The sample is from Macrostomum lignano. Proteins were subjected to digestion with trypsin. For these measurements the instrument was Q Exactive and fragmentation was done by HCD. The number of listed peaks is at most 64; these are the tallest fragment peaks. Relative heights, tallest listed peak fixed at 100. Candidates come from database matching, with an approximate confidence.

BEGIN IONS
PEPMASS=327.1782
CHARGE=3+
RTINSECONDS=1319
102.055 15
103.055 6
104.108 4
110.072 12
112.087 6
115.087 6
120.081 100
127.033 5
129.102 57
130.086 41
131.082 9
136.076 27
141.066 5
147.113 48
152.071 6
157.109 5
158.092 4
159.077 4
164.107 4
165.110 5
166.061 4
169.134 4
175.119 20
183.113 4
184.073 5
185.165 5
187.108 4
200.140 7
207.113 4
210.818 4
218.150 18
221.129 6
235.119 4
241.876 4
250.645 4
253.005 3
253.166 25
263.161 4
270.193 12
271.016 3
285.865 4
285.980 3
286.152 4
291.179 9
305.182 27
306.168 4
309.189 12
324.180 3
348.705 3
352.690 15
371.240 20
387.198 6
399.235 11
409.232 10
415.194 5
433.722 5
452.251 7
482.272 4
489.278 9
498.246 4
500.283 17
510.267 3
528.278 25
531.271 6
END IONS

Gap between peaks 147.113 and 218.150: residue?
Between the peaks lies a gap of 71.037, matching alanine (A), for which the residue mass is 71.037.

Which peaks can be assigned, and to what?
147.11: y1 +K | 218.15: y2 +A | 305.18: y3 +S | 452.25: y4 +F | 433.72: y7(2+) +REE | 270.19: b2 +LR | 399.24: b3 +E | 528.28: b4 +E | 129.10: y1-18 | 130.09: y1-17 | 200.14: y2-18 | 253.17: b2-17 | 510.27: b4-18 | 371.24: a3 | 500.28: a4 | 131.08: int. SA-28 | 141.07: int. SA-18 | 159.08: int. SA | 286.15: int. RE | 415.19: int. REE | 102.06: E immonium | 112.09: R-17 immonium | 120.08: F immonium

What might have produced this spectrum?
{"LREEFSAK": 0.99}

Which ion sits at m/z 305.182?
m/z: 305.182 | Ion: y3 | Description: the last 3 residues (SAK), charge 1+

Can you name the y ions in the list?
y1, y2, y3, y4 and y7.

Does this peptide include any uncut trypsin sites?
Missed sites: 1, after R2.